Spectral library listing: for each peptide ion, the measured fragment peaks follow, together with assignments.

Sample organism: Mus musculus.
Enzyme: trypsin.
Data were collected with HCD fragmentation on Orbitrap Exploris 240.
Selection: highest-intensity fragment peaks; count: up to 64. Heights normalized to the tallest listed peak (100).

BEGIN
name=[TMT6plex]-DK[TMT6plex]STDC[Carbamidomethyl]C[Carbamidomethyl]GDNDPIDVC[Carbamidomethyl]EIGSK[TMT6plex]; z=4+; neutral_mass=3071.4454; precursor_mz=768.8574
Peak: 116.069 / 2
Peak: 133.041 / 11 (Imm-C(cam))
Peak: 183.146 / 10 (internal PI-CO)
Peak: 187.105 / 4 (internal DV-CO)
Peak: 196.057 / 3
Peak: 197.125 / 2
Peak: 199.068 / 3
Peak: 211.141 / 3 (internal PI)
Peak: 215.099 / 2 (internal DV)
Peak: 215.136 / 2
Peak: 230.166 / 14 (intact tag)
Peak: 262.081 / 5 (internal C[Carbamidomethyl]E-CO)
Peak: 284.120 / 2
Peak: 290.076 / 11 (internal C[Carbamidomethyl]E)
Peak: 326.166 / 24 (internal DPI)
Peak: 345.191 / 5 (b1+)
Peak: 376.270 / 16 (y1+)
Peak: 441.190 / 3 (internal DPID)
Peak: 445.764 / 3 (b4++)
Peak: 463.300 / 20 (y2+)
Peak: 490.310 / 4
Peak: 502.310 / 5 (y3-H2O+)
Peak: 503.277 / 21 (b5++)
Peak: 519.318 / 2
Peak: 520.321 / 78 (y3+)
Peak: 569.294 / 3
Peak: 570.240 / 3
Peak: 576.243 / 7
Peak: 583.290 / 9 (b6++)
Peak: 603.392 / 3
Peak: 617.800 / 2
Peak: 633.403 / 30 (y4+)
Peak: 649.307 / 5
Peak: 663.304 / 11 (b7++)
Peak: 682.432 / 2
Peak: 691.813 / 8 (b8++)
Peak: 700.823 / 2
Peak: 740.322 / 2 (b9-H2O++)
Peak: 744.433 / 4 (y5-H2O+)
Peak: 746.429 / 3
Peak: 749.326 / 25 (b9++)
Peak: 762.442 / 13 (y5+)
Peak: 797.838 / 2 (b10-NH3++)
Peak: 805.855 / 3
Peak: 806.347 / 14 (b10++)
Peak: 814.861 / 3
Peak: 827.868 / 2
Peak: 841.352 / 2
Peak: 854.854 / 10 (b11-H2O++)
Peak: 855.349 / 20 (b11-NH3++)
Peak: 863.358 / 4
Peak: 863.859 / 100 (b11++)
Peak: 912.385 / 5 (b12++)
Peak: 922.470 / 13 (y6+)
Peak: 960.521 / 3
Peak: 968.925 / 3 (b13++)
Peak: 1005.545 / 7 (b5+)
Peak: 1017.927 / 4 (b14-NH3++)
Peak: 1026.438 / 19 (b14++)
Peak: 1136.562 / 3 (y8+)
Peak: 1569.586 / 2
Peak: 1571.593 / 2
Peak: 1572.597 / 2
Peak: 1726.711 / 3 (b11+)
END
Confidence: high